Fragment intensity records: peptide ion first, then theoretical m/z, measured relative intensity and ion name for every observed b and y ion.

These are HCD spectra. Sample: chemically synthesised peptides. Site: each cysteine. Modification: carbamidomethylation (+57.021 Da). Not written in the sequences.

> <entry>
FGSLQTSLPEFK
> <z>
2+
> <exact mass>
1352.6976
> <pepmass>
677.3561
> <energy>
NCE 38
m/z,int,Ion
147.113,240,y1
205.097,162,b2
292.129,64,b3
294.181,415,y2
405.213,61,b4
423.224,49,y3
520.277,1000,y4
633.361,61,y5
720.393,135,y6
821.440,278,y7

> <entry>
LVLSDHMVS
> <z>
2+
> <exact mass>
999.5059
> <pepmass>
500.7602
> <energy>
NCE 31
m/z,int,Ion
106.050,36,y1
205.118,46,y2
213.160,967,b2
326.244,36,b3
333.184,22,b6^2
336.159,8,y3
394.684,33,y7^2
398.705,12,b7^2
473.218,154,y4
588.245,73,y5
665.362,70,b6
675.277,319,y6
788.361,1000,y7
796.402,91,b7
887.429,162,y8
895.471,18,b8

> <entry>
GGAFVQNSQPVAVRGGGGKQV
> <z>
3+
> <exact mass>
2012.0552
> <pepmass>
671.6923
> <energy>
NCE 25
m/z,int,Ion
115.050,4,b2
186.087,98,b3
246.145,32,y2
273.156,6,y6^2
333.156,291,b4
379.717,34,y8^2
429.251,24,y9^2
432.224,320,b5
464.770,88,y10^2
514.304,12,y11^2
560.283,87,b6
562.830,408,y12^2
602.326,11,y7
626.860,94,y13^2
670.376,311,y14^2
674.326,32,b7
727.397,585,y15^2
758.427,14,y8
761.358,20,b8
791.426,1000,y16^2
840.961,488,y17^2
857.495,8,y9
884.466,29,b19^2
889.416,30,b9
914.495,64,y18^2
928.532,17,y10
1085.537,6,b11
1124.653,69,y12
1156.575,6,b12

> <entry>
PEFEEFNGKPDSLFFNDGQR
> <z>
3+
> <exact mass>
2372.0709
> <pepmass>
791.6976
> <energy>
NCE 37
m/z,int,Ion
175.119,193,y1
227.103,859,b2
238.117,8,y4^2
303.178,23,y2
360.199,1000,y3
374.171,236,b3
475.226,126,y4
503.214,129,b4
542.265,21,y9^2
589.269,151,y5
632.256,87,b5
648.304,17,y11^2
712.352,20,y12^2
736.337,255,y6
779.325,29,b6
871.418,10,y15^2
883.406,273,y7
893.368,13,b7
950.389,14,b8
996.490,62,y8
1073.995,6,y18^2
1078.484,11,b9
1083.522,219,y9
1198.549,71,y10
1295.601,604,y11
1423.696,15,y12
1480.718,34,y13
1594.761,17,y14

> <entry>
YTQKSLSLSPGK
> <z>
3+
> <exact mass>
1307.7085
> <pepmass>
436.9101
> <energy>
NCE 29
m/z,int,Ion
147.113,137,y1
151.097,37,y3^2
194.613,45,y4^2
204.134,166,y2
251.155,25,y5^2
265.118,187,b2
294.671,25,y6^2
301.187,1000,y3
304.656,33,b5^2
351.213,5,y7^2
361.198,12,b6^2
388.219,564,y4
393.177,18,b3
404.714,17,b7^2
458.777,107,y9^2
461.256,5,b8^2
501.303,134,y5
521.272,33,b4
522.806,74,y10^2
553.298,4,b10^2
573.330,380,y11^2
588.335,285,y6
608.304,64,b5
701.419,48,y7
721.388,19,b6
788.451,145,y8
808.420,43,b7
916.546,82,y9
921.504,7,b8
1008.536,3,b9

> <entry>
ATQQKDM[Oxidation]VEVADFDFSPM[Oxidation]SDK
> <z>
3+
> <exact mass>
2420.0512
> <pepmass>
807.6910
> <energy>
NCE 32
m/z,int,Ion
147.113,281,y1
173.092,233,b2
349.172,281,y3
410.187,177,b7^2
459.721,147,b8^2
524.242,319,b9^2
593.260,1000,y5
680.292,647,y6
819.367,265,b7
827.360,514,y7
918.435,279,b8
942.387,558,y8
1047.478,375,b9
1089.456,369,y9
1204.483,434,y10
1275.520,363,y11
1374.588,152,y12

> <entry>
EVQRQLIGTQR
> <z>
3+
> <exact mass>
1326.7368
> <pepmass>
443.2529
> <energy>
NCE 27
m/z,int,Ion
175.119,36,y1
202.616,8,y3^2
229.118,20,b2
231.127,7,y4^2
287.669,27,y5^2
303.178,31,y2
321.172,30,b5^2
344.211,1,y6^2
357.177,1,b3
377.714,25,b6^2
404.225,59,y3
434.256,3,b7^2
461.247,1000,y4
486.291,89,y8^2
513.291,37,b9^2
550.320,365,y9^2
574.331,386,y5
599.854,36,y10^2
641.337,79,b5
687.415,29,y6
754.421,99,b6
815.473,7,y7
867.505,3,b7
924.526,1,b8

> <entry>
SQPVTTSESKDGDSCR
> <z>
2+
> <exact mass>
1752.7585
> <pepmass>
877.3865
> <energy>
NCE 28
m/z,int,Ion
175.119,10,y1
216.098,129,b2
313.151,24,b3
335.150,3,y2
412.219,27,b4
422.182,77,y3
513.267,10,b5
537.209,2,y4
594.230,64,y5
614.314,8,b6
621.257,6,y11^2
671.781,70,y12^2
701.346,2,b7
709.257,38,y6
721.315,7,y13^2
769.841,1000,y14^2
833.870,3,y15^2
837.352,20,y7
924.384,53,y8
1053.427,27,y9
1140.459,62,y10
1160.543,17,b11
1241.506,66,y11
1332.591,23,b13
1342.554,108,y12
1441.622,18,y13
1538.675,117,y14